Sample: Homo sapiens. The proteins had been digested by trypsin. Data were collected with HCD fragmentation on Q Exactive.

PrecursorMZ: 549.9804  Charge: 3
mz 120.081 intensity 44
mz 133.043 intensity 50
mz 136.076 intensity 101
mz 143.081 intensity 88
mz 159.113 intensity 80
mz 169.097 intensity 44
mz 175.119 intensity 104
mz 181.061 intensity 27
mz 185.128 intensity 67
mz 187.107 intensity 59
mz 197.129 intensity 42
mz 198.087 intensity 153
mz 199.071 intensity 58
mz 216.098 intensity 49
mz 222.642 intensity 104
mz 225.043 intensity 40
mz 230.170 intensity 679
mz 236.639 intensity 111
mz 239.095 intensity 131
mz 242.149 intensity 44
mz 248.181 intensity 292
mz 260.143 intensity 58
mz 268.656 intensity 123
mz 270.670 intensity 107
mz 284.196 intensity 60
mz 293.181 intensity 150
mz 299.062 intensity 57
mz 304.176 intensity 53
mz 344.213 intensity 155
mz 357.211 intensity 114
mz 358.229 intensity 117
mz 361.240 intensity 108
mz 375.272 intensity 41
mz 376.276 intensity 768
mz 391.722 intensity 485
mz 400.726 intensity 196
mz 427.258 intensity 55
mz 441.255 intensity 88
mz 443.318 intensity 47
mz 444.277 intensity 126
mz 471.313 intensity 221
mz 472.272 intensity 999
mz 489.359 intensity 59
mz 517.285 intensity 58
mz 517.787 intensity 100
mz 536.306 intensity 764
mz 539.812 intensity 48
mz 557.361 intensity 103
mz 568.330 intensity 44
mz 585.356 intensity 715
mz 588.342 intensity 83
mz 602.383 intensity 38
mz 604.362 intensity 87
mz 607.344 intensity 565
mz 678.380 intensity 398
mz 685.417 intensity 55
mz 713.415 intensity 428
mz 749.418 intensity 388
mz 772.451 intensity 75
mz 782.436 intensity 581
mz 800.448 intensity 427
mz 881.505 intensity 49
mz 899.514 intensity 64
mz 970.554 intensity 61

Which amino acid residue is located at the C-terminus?
K = lysine.

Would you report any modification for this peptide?
Modified: yes (a TMT 6/10/11-plex tag on the N-terminus, carbamidomethylation on C10 and a TMT 6/10/11-plex tag on K11).

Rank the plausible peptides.
[+229.1629]-NQLQSVAAAC[+57.0215]K[+229.1629] (confidence 99%)

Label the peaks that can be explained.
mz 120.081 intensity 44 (none)
mz 133.043 intensity 50 (imm C(cam))
mz 136.076 intensity 101 (none)
mz 143.081 intensity 88 (internal AA)
mz 159.113 intensity 80 (internal SV-CO)
mz 169.097 intensity 44 (internal SV-H2O)
mz 175.119 intensity 104 (none)
mz 181.061 intensity 27 (none)
mz 185.128 intensity 67 (none)
mz 187.107 intensity 59 (internal SV)
mz 197.129 intensity 42 (none)
mz 198.087 intensity 153 (internal QS-H2O)
mz 199.071 intensity 58 (none)
mz 216.098 intensity 49 (internal QS)
mz 222.642 intensity 104 (none)
mz 225.043 intensity 40 (none)
mz 230.170 intensity 679 (whole tag)
mz 236.639 intensity 111 (none)
mz 239.095 intensity 131 (none)
mz 242.149 intensity 44 (internal QL)
mz 248.181 intensity 292 (none)
mz 260.143 intensity 58 (y2-NH3++)
mz 268.656 intensity 123 (y2++)
mz 270.670 intensity 107 (none)
mz 284.196 intensity 60 (none)
mz 293.181 intensity 150 (none)
mz 299.062 intensity 57 (none)
mz 304.176 intensity 53 (y3++)
mz 344.213 intensity 155 (b1)
mz 357.211 intensity 114 (none)
mz 358.229 intensity 117 (none)
mz 361.240 intensity 108 (none)
mz 375.272 intensity 41 (none)
mz 376.276 intensity 768 (y1)
mz 391.722 intensity 485 (none)
mz 400.726 intensity 196 (none)
mz 427.258 intensity 55 (none)
mz 441.255 intensity 88 (none)
mz 443.318 intensity 47 (none)
mz 444.277 intensity 126 (a2)
mz 471.313 intensity 221 (none)
mz 472.272 intensity 999 (b2)
mz 489.359 intensity 59 (none)
mz 517.285 intensity 58 (none)
mz 517.787 intensity 100 (none)
mz 536.306 intensity 764 (y2)
mz 539.812 intensity 48 (none)
mz 557.361 intensity 103 (a3)
mz 568.330 intensity 44 (b3-NH3)
mz 585.356 intensity 715 (b3)
mz 588.342 intensity 83 (none)
mz 602.383 intensity 38 (none)
mz 604.362 intensity 87 (none)
mz 607.344 intensity 565 (y3)
mz 678.380 intensity 398 (y4)
mz 685.417 intensity 55 (a4)
mz 713.415 intensity 428 (b4)
mz 749.418 intensity 388 (y5)
mz 772.451 intensity 75 (a5)
mz 782.436 intensity 581 (b5-H2O)
mz 800.448 intensity 427 (b5)
mz 881.505 intensity 49 (b6-H2O)
mz 899.514 intensity 64 (b6)
mz 970.554 intensity 61 (b7)

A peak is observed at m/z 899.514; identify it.
m/z 899.514 is labelled b6, which refers to the first 6 residues (NQLQSV), charge 1+.